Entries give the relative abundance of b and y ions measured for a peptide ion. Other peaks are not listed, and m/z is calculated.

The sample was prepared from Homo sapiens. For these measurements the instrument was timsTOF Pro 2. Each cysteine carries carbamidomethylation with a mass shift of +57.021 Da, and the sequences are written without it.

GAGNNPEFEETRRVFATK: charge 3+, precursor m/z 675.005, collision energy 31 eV
* 414.1732,"46" b_5
* 489.7958,"52" y_8^2
* 756.8939,"53" y_12^2
* 779.3738,"54" b_14^2
* 805.4203,"78" y_13^2
* 862.4418,"70" y_14^2
* 938.9504,"45" b_17^2
* 947.9739,"100" y_16^2

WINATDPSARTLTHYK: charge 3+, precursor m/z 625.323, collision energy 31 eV
* 300.1707,"25" b_2
* 310.1761,"24" y_2
* 414.2136,"19" b_3
* 447.2350,"21" y_3
* 548.2827,"12" y_4
* 587.3224,"73" y_10^2
* 644.8359,"23" y_11^2
* 663.8437,"15" b_12^2
* 695.3597,"30" y_12^2
* 701.3253,"16" b_6
* 730.8782,"100" y_13^2
* 762.4145,"11" y_6
* 782.8970,"18" b_14^2
* 787.8997,"83" y_14^2
* 798.3781,"15" b_7
* 844.4418,"24" y_15^2
* 1076.5847,"20" y_9
* 1173.6375,"20" y_10
* 1288.6644,"11" y_11
* 1389.7122,"10" y_12

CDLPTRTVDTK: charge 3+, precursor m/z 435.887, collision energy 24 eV
* 248.1605,"32" y_2
* 276.0649,"20" b_2
* 459.2562,"30" y_8^2
* 515.7982,"100" y_9^2
* 563.3035,"47" y_5
* 573.3117,"24" y_10^2
* 820.4523,"26" y_7
* 917.5051,"12" y_8
* 1058.4935,"30" b_9

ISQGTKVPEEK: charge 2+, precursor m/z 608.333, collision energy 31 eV
* 502.2508,"100" y_4
* 601.3192,"58" y_5
* 615.3461,"69" b_6
* 714.4145,"49" b_7
* 729.4141,"46" y_6
* 830.4618,"48" y_7
* 887.4833,"22" y_8
* 940.5098,"87" b_9
* 1015.5419,"26" y_9
* 1069.5524,"34" b_10
* 1102.5739,"35" y_10

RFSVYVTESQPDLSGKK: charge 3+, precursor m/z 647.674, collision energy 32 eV
* 327.1739,"14" b_5^2
* 372.7162,"52" y_7^2
* 419.2613,"18" y_4
* 427.2320,"21" b_7^2
* 436.7455,"25" y_8^2
* 480.2614,"25" y_9^2
* 490.2773,"19" b_4
* 532.3453,"13" y_5
* 535.2693,"16" b_9^2
* 544.7828,"16" y_10^2
* 595.3066,"46" y_11^2
* 599.2986,"24" b_10^2
* 647.3723,"20" y_6
* 647.8250,"30" b_11^2
* 653.3406,"21" b_5
* 705.3384,"20" b_12^2
* 744.4250,"100" y_7
* 752.4090,"51" b_6
* 819.4227,"11" y_15^2
* 853.4567,"20" b_7
* 872.4836,"21" y_8
* 959.5156,"24" y_9
* 982.4993,"32" b_8
* 1069.5312,"15" b_9
* 1088.5582,"10" y_10
* 1189.6060,"29" y_11
* 1197.5898,"10" b_10
* 1288.6743,"9" y_12
* 1409.6696,"11" b_12

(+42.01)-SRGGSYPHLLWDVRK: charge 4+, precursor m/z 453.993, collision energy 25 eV
* 303.2139,"40" y_2
* 343.1725,"89" b_3
* 400.1939,"69" b_4
* 402.2823,"62" y_3
* 408.7400,"80" y_6^2
* 442.7041,"100" b_8^2
* 487.2259,"48" b_5
* 499.2462,"73" b_9^2
* 517.3093,"41" y_4
* 533.8115,"78" y_8^2
* 555.7881,"53" b_10^2
* 582.3378,"74" y_9^2
* 650.2892,"59" b_6
* 703.3886,"37" y_5
* 816.4727,"19" y_6
* 884.4009,"19" b_8